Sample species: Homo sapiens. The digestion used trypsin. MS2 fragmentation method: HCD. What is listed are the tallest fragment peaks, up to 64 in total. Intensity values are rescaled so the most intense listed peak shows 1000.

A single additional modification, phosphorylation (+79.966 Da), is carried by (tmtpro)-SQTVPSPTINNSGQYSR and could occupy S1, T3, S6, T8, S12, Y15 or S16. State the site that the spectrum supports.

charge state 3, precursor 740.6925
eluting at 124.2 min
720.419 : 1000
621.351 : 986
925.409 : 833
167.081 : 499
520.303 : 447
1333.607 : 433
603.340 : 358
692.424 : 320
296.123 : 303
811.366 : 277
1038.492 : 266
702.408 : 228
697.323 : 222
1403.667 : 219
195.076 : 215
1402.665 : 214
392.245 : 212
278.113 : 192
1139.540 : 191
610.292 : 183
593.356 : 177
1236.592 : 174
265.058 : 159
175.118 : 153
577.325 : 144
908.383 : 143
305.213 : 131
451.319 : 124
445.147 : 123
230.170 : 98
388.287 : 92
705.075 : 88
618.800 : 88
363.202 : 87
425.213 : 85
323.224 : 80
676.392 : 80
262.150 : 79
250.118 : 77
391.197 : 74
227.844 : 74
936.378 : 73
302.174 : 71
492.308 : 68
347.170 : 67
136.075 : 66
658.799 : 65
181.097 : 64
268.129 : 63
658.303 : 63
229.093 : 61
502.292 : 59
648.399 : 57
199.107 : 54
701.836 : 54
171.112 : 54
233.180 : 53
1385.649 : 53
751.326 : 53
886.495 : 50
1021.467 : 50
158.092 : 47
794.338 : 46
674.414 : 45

Supporting ion data: y_11++ at 618.800, y_10 at 1139.540 and y_11 at 1236.592. Fit: S6, not T8. The assignment to S6 agrees with b_3 at 621.351 and b_4 at 720.419, while the assignment to T3 does not. When tested against b_2 at 520.303, b_3 at 621.351 and b_4 at 720.419, the placement at S6 holds and the placement at S1 does not. With the modification at S6, the peptide reads (tmtpro)-SQTVPS(ph)PTINNSGQYSR.

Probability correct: 99%
Fragment ions: 720.419 = b_4; 621.351 = b_3; 925.409 = y_8; 520.303 = b_2; 603.340 = b_3-H2O; 692.424 = a_4; 811.366 = y_7; 1038.492 = y_9; 702.408 = b_4-H2O; 697.323 = y_6; 1403.667 = y_13-H3PO4 isotope; 1402.665 = y_13-H3PO4; 392.245 = b_1; 1139.540 = y_10; 610.292 = y_5; 593.356 = a_3; 1236.592 = y_11; 265.058 = int. PS(ph); 175.118 = y_1; 908.383 = y_8-NH3; 305.213 = whole tag; 618.800 = y_11++; 425.213 = y_3; 262.150 = y_2; 492.308 = a_2; 136.075 = Imm-Y; 181.097 = int. PT-H2O; 229.093 = int. NN; 502.292 = b_2-H2O; 199.107 = int. PT; 701.836 = y_13-H3PO4++; 171.112 = int. PT-CO; 886.495 = b_6-H3PO4; 1021.467 = y_9-NH3; 158.092 = y_1-NH3; 794.338 = y_7-NH3